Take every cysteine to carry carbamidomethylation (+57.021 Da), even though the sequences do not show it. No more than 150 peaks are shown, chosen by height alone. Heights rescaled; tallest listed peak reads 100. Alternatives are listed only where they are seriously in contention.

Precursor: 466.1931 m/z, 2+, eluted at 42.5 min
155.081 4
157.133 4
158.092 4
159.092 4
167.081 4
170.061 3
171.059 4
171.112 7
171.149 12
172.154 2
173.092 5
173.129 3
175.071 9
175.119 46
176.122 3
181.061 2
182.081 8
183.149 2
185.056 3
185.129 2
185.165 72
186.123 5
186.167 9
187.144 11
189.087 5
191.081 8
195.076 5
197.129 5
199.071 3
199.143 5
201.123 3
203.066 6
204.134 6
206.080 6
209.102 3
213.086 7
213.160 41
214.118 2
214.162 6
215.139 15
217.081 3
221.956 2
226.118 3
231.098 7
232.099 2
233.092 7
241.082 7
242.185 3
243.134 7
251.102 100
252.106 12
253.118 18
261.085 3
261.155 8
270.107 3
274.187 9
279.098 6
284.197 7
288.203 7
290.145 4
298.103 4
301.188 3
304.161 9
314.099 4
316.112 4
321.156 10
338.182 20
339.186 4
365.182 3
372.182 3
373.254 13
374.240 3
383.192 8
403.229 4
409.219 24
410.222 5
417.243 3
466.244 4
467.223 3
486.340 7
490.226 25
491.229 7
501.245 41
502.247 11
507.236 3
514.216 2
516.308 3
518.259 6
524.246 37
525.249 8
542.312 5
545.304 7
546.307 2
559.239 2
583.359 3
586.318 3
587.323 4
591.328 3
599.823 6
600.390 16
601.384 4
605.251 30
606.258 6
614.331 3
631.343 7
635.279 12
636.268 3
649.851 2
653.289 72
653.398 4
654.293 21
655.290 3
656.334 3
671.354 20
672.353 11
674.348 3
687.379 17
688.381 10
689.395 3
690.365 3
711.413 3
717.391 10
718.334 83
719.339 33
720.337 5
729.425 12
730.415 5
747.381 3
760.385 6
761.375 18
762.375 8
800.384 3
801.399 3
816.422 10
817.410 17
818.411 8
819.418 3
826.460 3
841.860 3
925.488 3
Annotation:
158.092  y1-NH3
175.119  y1
176.122  y1 M+1
251.102  a2
252.106  a2 M+1
261.085  b2-H2O
279.098  b2
321.156  y2-NH3
338.182  y2
339.186  y2 M+1
409.219  y3
410.222  y3 M+1
524.246  y4
525.249  y4 M+1
635.279  y5-H2O
636.268  y5-NH3
653.289  y5
654.293  y5 M+1
Plausible peptides:
1) DYEDAYR 99%
Modified residues: none
Molecular formula: C40H54N10O16
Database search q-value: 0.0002
Protein: Type 2 topoisomerase subunit B (gyrB, O67137)
Residues: 592-598
Organism: Aquifex aeolicus
Observed mass: 930.372 Da
Likely co-fragmented peptide: EEGIYYR [z=2] - b3 316.112, y3 501.245, y4 614.331, y5 671.354

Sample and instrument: Organism: Aquifex aeolicus. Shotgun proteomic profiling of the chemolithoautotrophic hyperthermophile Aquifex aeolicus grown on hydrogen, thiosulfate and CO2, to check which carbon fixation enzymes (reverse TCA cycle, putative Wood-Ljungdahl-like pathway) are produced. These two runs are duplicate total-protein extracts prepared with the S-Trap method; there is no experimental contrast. Sample conditions: strain: VF5; material: cells; medium: SME mineral medium with thiosulfate under H2/CO2; time: late exponential phase; extract: total protein extract (5% SDS), S-Trap digestion. Proteins were digested with trypsin. Spectra were recorded on Q Exactive using HCD fragmentation.